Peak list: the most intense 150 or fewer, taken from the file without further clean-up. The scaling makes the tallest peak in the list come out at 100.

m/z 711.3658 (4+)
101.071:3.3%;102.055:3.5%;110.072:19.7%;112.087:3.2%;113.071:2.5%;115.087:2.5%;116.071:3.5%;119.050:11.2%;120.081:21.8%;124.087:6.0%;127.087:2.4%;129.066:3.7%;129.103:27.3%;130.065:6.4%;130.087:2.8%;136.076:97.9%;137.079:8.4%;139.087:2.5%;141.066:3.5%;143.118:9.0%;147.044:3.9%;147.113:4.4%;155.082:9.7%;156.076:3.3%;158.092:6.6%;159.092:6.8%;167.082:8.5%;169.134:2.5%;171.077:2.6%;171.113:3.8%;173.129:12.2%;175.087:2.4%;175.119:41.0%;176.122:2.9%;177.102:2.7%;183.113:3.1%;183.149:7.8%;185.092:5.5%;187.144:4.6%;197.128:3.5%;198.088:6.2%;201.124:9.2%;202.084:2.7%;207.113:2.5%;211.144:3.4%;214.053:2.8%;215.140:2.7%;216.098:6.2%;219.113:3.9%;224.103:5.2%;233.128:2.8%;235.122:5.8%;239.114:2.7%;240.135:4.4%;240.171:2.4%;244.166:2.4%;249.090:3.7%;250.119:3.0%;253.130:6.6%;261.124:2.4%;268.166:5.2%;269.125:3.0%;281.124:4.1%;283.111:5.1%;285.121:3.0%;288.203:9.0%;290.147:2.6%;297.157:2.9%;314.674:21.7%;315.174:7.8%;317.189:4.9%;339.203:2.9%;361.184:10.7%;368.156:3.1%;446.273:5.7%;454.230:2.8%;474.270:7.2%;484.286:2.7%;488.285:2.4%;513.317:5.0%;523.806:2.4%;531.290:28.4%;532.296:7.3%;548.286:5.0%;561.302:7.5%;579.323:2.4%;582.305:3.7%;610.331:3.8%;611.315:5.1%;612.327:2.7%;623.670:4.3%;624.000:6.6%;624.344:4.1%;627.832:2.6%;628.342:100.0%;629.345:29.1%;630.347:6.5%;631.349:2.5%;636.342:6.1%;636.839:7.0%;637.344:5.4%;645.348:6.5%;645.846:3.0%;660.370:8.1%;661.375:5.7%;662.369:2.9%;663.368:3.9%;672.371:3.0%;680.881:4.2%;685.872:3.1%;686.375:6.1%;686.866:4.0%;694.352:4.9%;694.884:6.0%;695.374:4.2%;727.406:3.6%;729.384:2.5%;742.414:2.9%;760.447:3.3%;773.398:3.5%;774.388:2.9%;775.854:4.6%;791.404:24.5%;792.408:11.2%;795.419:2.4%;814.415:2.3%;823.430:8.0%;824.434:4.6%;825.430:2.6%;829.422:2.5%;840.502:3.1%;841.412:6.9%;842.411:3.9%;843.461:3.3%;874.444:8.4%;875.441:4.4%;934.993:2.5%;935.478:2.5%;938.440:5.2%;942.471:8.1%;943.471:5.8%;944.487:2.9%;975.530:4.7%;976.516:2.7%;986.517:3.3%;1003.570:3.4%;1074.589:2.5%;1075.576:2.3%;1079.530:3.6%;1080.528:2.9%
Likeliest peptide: VDIRKDLYANTVLSGGTTM[Oxidation]YPGIADR (prob. 0.90)
Modified residues: oxidation on M19 | Molecular formula: C123H200N34O41S | Theoretical neutral mass: 2841.4331 Da | Neutral mass: 2841.434 Da | Residues the ladder does not order: V1-R4, K5-D6, N10-T11, L13-T18
Matched peaks:
175.119 → y1
290.147 → y2
361.184 → y3
474.270 → y4
531.290 → y5
628.342 → y6
314.674 → y6^2+
791.404 → y7
938.440 → y8
484.286 → b4
727.406 → b6
840.502 → b7
1003.570 → b8
1074.589 → b9
645.348 → b11^2+
694.884 → b12^2+
158.092 → y1-NH3
610.331 → y6-H2O
611.315 → y6-NH3
773.398 → y7-H2O
774.388 → y7-NH3
874.444 → y8-CH4SO
636.342 → b11-H2O^2+
636.839 → b11-NH3^2+
685.872 → b12-H2O^2+
686.375 → b12-NH3^2+
742.414 → b13-H2O^2+
944.487 → b18-NH3^2+
127.087 → int PG-CO
143.118 → int GI-CO
155.082 → int PG
171.113 → int GI
173.129 → int TV-CO
183.113 → int TV-H2O
198.088 → int NT-H2O
201.124 → int TV
202.084 → int SGG
216.098 → int NT
233.128 → int YP-CO
249.090 → int TM[Oxidation]
261.124 → int YP
268.166 → int PGI
339.203 → int PGIA
454.230 → int PGIAD
513.317 → int DIRK
112.087 → immonium R-NH3
136.076 → immonium Y
137.079 → immonium Y iso1
176.122 → y1 iso1
315.174 → y6^2+ iso1
532.296 → y5 iso1
629.345 → y6 iso1
630.347 → y6 iso2
631.349 → y6 iso3
637.344 → b11-NH3^2+ iso1
645.846 → b11^2+ iso1
792.408 → y7 iso1
875.441 → y8-CH4SO iso1

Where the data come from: The sample was obtained from Homo sapiens. Precursor fragmentation: HCD.